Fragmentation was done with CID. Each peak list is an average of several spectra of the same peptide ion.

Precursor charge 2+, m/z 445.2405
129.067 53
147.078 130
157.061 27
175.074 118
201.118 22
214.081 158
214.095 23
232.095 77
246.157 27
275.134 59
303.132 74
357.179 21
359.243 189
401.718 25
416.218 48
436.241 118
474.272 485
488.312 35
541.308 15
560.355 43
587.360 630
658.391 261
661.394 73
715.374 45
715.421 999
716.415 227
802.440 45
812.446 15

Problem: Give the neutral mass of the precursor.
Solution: Neutral mass = 2 × (m/z − 1.00728) = 888.466 Da.

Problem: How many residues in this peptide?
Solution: The peptide is 9 residues long.

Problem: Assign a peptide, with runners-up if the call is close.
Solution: SSGALDLAR 99%

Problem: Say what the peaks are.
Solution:
129.067 → internal-GA
147.078 → a2+
157.061 → b2-H2O+
175.074 → b2+
214.081 → b3-H2O+
232.095 → b3+
246.157 → y2+
275.134 → a4+
303.132 → b4+
357.179 → internal-GALD
359.243 → y3+
401.718 → y8++
416.218 → b5+
436.241 → p-H2O++
474.272 → y4+
587.360 → y5+
658.391 → y6+
715.374 → b8+
715.421 → y7+
716.415 → y7+ 13C
802.440 → y8+

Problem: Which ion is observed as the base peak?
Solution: The signal at m/z 715.421 corresponds to y7+, namely the last 7 residues (GALDLAR), charge 1+.